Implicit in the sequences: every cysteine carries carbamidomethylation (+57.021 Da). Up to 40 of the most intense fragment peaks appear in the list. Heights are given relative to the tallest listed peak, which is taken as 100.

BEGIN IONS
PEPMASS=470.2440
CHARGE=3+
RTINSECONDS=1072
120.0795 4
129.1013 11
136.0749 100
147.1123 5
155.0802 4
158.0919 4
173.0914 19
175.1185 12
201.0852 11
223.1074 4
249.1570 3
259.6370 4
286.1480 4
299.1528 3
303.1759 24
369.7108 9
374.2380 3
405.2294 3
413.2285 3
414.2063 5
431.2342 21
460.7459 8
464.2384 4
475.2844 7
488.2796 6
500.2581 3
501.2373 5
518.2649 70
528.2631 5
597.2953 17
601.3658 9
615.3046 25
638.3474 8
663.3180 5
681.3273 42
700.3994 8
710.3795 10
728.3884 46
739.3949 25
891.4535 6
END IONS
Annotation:
- y1 +R, 175.1185
- y3 +GA, 303.1759
- y4 +Q, 431.2342
- y5 +S, 518.2649
- y5(2+), 259.6370
- y6 +Y, 681.3273
- b7, 615.3046
- b8 +L, 728.3884
- b9 +Y, 891.4535
- y1-NH3, 158.0919
- y3-NH3, 286.1480
- y4-NH3, 414.2063
- y5-H2O, 500.2581
- y5-NH3, 501.2373
- y6-H2O, 663.3180
- b7-H2O, 597.2953
- b7-H2O(2+), 299.1528
- b8-H2O, 710.3795
- a8, 700.3994
- precursor-H2O(3+), 464.2384
- internal-GP, 155.0802
- immonium Y, 136.0749
Leading candidate: KGPSASSLYSQGAR - 90%
Mods: none; Molecular formula: C59H97N19O21; Error: -0.3 ppm; Bond coverage: 6 of 13; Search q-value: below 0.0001; Observed mass: 1407.710 Da; Order not fixed by the main ion series: K1-S7, G12-A13

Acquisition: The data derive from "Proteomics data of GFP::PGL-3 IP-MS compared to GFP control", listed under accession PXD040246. This sample is of Caenorhabditis elegans origin. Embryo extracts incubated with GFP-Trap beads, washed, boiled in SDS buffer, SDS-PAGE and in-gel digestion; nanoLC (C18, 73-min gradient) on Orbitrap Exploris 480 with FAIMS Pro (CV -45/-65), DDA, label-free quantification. Recorded for this sample: material: embryos; treatment: heat stress (26 °C); extract: GFP-Trap immunoprecipitation. Protein digestion was performed with trypsin. Fragment spectra were generated by HCD and measured on Orbitrap Exploris 480.